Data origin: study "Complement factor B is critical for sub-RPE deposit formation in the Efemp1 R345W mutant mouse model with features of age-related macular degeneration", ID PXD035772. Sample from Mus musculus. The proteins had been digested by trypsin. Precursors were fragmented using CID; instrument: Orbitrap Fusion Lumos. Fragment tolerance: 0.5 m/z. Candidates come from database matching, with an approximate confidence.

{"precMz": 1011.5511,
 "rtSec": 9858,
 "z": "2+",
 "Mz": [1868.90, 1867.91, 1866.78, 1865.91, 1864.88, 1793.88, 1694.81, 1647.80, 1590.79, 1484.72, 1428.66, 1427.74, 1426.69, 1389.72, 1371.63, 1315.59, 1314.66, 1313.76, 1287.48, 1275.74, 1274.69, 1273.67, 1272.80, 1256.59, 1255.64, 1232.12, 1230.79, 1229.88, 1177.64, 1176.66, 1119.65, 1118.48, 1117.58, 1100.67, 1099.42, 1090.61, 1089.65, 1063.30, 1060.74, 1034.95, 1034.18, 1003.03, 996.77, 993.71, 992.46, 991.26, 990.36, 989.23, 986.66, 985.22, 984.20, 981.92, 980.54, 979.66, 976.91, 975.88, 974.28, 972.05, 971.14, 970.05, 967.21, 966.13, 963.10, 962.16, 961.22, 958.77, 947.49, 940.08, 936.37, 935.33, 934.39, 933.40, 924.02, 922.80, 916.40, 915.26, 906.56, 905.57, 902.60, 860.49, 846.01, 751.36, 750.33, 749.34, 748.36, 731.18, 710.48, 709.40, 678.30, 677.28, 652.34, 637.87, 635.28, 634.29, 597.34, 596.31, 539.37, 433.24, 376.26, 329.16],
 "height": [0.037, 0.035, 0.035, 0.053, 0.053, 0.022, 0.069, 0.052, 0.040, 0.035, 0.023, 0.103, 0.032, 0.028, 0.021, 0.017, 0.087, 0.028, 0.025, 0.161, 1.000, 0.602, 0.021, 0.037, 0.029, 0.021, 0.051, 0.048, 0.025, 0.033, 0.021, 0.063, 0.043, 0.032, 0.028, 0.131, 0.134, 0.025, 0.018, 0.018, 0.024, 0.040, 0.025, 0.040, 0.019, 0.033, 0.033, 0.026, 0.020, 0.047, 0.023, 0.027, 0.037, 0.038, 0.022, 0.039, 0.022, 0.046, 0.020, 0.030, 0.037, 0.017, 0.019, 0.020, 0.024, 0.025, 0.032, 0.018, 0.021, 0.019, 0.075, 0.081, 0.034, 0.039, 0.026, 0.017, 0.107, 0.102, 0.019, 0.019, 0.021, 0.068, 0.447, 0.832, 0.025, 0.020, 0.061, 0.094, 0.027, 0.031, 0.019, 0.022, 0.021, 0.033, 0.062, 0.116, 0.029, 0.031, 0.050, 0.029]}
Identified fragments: 749.34 b4; 1273.67 y10; 750.33 b4 isotope; 1089.65 y8; 596.31 y3; 905.57 y6; 709.40 y4; 933.40 b6; 376.26 y1; 1117.58 b8; 1256.59 y10-NH3; 634.29 b3; 1176.66 y9; 1426.69 b11; 1255.64 y10-H2O; 539.37 y2; 329.16 b1; 1313.76 b10; 1099.42 b8-H2O; 1177.64 y9 isotope; 1371.63 y11-NH3
Assignment: (+229.16)-VSW(+31.99)DPSPSPVLGYK(+229.16)
Reliability: 0.85
PTMs: a TMT 6/10/11-plex tag on the N-terminus, dioxidation on W3 and a TMT 6/10/11-plex tag on K14 | Molecular formula: C88[13C]8H146N18[15N]2O27 | Calculated mass: 2021.0875 Da | Mass error: +0.1 ppm | Intensity explained: 42% | Bond coverage: 10 of 13 | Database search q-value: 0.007 | Precursor neutral mass: 2021.088 Da | Residues whose order the peaks leave open: S2-W3, P7-S8, P9-V10